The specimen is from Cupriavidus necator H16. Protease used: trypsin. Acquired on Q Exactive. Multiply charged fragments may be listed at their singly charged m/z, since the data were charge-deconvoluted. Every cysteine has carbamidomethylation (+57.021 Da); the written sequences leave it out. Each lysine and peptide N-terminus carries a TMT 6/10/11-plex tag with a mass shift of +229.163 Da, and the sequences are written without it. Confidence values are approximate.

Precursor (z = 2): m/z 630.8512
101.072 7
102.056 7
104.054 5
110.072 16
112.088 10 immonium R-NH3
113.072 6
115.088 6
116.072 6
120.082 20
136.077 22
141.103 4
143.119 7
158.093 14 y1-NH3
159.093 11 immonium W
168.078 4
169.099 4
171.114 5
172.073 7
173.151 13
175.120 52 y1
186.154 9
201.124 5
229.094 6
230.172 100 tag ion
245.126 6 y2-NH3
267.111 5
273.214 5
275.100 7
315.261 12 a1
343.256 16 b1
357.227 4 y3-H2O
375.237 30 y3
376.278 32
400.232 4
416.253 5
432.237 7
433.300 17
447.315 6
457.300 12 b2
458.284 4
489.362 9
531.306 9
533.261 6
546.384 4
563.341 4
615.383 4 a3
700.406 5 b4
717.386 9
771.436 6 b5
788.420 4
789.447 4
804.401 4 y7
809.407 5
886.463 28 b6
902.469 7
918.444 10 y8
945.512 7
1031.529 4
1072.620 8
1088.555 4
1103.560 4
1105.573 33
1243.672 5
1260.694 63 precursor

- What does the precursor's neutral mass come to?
  1259.688 Da, the result of (m/z minus 1.00728) times 2.

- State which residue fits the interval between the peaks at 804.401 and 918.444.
  Observed 114.043, residue mass 114.043, matched to asparagine (N).

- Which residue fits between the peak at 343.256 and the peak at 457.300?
  Difference 114.044, in line with asparagine (N) (residue mass 114.043).

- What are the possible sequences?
  LNWGADLSR
Conf.: 99%

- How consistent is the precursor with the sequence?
  We calculate m/z 630.8485, so the error is +4.2 ppm.

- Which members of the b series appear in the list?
  b1, b2, b4, b5 and b6.